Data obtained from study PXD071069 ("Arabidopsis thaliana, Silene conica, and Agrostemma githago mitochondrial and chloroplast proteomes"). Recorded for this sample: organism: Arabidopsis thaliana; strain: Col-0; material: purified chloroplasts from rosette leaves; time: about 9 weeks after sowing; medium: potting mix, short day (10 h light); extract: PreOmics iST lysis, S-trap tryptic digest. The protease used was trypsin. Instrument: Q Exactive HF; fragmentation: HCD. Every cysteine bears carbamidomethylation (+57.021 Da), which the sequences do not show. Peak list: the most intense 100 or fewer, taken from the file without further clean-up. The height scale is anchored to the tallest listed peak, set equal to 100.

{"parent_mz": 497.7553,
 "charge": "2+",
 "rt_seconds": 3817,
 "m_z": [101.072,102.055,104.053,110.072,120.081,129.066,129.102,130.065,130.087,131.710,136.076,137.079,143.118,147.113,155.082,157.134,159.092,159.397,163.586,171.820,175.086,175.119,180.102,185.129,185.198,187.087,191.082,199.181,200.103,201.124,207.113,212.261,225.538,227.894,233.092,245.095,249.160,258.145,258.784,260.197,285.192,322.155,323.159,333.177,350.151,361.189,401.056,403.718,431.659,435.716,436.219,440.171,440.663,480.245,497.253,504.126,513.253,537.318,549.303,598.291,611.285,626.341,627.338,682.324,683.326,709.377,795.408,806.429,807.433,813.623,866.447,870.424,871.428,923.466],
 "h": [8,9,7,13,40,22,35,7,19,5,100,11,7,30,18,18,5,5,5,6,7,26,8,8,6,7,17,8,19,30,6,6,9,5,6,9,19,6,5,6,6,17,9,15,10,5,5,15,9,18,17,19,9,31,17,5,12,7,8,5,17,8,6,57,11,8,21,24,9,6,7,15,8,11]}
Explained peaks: y6 = 682.324, immonium F = 120.081, y1-H2O = 129.102, y4 = 480.245, y1 = 147.113, b2 = 129.066, y7 = 795.408, y1-NH3 = 130.087, b3 = 200.103, y5 = 611.285, y3 = 333.177, y6 iso1 = 683.326, y9 = 923.466, AMF internal = 350.151, immonium E = 102.055, a2 = 101.072, immonium M = 104.053, y8 = 866.447, y2-H2O = 258.145
ID: AGAIAMFGEK (prob. 0.99)
Modifications: none
Calculated mass: 993.4954 Da
Precursor mass error: +0.7 ppm
Share of listed intensity explained: 36%
Bond coverage: 8 of 9
Precursor neutral mass: 993.496 Da
Order not fixed by the main ion series: G8-E9